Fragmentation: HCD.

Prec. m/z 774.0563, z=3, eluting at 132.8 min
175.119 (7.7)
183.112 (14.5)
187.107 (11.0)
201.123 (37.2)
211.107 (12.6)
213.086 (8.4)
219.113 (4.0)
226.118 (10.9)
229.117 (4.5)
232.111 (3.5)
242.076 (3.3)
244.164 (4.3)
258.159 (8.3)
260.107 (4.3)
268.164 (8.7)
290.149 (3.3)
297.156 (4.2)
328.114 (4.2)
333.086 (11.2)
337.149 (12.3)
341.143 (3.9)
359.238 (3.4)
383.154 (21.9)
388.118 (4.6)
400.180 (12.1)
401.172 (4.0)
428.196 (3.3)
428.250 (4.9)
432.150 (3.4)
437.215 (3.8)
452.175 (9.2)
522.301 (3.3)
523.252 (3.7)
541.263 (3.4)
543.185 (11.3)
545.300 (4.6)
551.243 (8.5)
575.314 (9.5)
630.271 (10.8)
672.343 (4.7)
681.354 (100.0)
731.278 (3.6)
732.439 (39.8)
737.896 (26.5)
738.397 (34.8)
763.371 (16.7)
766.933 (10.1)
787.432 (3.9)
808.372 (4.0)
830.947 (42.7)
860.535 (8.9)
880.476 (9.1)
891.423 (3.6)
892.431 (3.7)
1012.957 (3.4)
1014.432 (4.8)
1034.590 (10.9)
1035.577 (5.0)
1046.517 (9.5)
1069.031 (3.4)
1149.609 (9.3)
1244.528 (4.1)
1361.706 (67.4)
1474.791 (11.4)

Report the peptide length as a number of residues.
21 amino acid residues.

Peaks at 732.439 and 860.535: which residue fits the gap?
The observed gap, 128.096, agrees with the residue mass of lysine (K), 128.095.

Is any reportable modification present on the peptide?
Yes, namely carbamidomethylation on C5.

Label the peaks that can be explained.
175.119 = y1 +R, 359.238 = y3 +LA, 522.301 = y4 +Y, 732.439 = y6 +PL, 860.535 = y7 +K, 1034.590 = y9 +SS, 1149.609 = y10 +D, 575.314 = y10 2+, 1361.706 = y12 +PD, 681.354 = y12 2+, 1474.791 = y13 +I, 737.896 = y13 2+, 787.432 = y14 2+ +V, 830.947 = y15 2+ +S, 880.476 = y16 2+ +V, 1046.517 = y19 2+ +GDC[Carbamidomethyl], 229.117 = b2 +EV, 401.172 = b4 +GD, 672.343 = y12-H2O 2+, 211.107 = b2-H2O, 383.154 = b4-H2O, 543.185 = b5-H2O, 891.423 = b17-NH3 2+, 201.123 = a2, 187.107 = internal VS, 213.086 = internal PD, 232.111 = internal C[Carbamidomethyl]V-CO, 260.107 = internal C[Carbamidomethyl]V, 328.114 = internal PDD, 333.086 = internal GDC[Carbamidomethyl], 432.150 = internal VGDC[Carbamidomethyl], 630.271 = internal PDDSSK, 738.397 = y13 2+ M+1

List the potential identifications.
EVGDC[Carbamidomethyl]VSVIPDDSSKPLYLAR
Estimated probability: 0.99

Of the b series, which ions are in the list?
b2 and b4.

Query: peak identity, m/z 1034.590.
m/z 1034.590: y9, the last 9 residues (SSKPLYLAR), charge 1+.

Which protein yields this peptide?
DNA (cytosine-5)-methyltransferase 1 (DNMT1, P26358), residues 758 to 778.